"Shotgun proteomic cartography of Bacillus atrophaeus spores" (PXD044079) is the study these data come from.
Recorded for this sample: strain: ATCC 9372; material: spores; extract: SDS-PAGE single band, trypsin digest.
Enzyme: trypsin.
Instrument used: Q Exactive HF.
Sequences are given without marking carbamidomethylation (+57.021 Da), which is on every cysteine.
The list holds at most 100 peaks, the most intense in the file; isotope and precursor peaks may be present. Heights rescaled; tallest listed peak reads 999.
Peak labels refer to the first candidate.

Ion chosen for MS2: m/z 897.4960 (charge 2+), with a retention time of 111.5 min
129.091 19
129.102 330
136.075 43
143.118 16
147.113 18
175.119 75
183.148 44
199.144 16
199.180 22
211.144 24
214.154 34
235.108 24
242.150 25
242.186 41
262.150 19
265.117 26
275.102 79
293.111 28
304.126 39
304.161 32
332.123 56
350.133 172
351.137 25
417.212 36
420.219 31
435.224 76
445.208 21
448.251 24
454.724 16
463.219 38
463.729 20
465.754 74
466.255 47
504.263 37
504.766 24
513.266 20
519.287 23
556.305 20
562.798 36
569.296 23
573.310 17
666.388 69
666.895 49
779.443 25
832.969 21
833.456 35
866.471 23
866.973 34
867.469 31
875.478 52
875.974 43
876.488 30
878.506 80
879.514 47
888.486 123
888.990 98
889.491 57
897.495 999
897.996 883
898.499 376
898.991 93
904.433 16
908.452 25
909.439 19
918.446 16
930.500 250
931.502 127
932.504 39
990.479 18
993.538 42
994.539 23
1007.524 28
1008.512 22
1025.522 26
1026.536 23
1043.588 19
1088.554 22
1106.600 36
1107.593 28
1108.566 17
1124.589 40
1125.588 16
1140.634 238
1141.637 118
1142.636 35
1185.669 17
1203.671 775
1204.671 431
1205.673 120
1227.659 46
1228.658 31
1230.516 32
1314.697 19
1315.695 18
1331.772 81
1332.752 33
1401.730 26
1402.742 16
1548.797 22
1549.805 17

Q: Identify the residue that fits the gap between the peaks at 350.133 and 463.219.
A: Between the peaks lies a gap of 113.086, matching leucine or isoleucine (L/I), for which the residue mass is 113.084.

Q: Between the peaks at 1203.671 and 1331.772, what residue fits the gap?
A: The residue matching the gap of 128.101 is lysine (K), residue mass 128.095.

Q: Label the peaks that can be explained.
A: y(1) +R = 175.119 | y(2) +S = 262.150 | y(4) +SA = 420.219 | y(5) +V = 519.287 | y(7) +FL = 779.443 | y(8) +V = 878.506 | y(9) +D = 993.538 | y(11) +PL = 1203.671 | y(12) +K = 1331.772 | y(12)^2+ = 666.388 | y(15)^2+ +YGL = 832.969 | b(2) +EY = 293.111 | b(3) +G = 350.133 | b(4) +L = 463.219 | y(11)-18 = 1185.669 | b(2)-18 = 275.102 | b(3)-18 = 332.123 | b(4)-18 = 445.208 | b(5)-18 = 573.310 | a(2) = 265.117 | a(4) = 435.224 | prec-18^2+ = 888.486 | prec^2+ = 897.495 | internal PL-28 = 183.148 | internal PL = 211.144 | internal LK = 242.186 | immonium Y = 136.075 | b(3) isotope = 351.137 | y(12)^2+ isotope = 666.895 | y(8) isotope = 879.514 | prec-18^2+ isotope = 888.990 | prec-18^2+ 2nd isotope = 889.491 | prec^2+ isotope = 897.996 | prec^2+ 2nd isotope = 898.499 | y(9) isotope = 994.539 | y(11) isotope = 1204.671 | y(11) 2nd isotope = 1205.673

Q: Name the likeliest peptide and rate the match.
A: EYGLKPLDVFLVSASR (confidence 99%)

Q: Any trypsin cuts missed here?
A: Count: 0.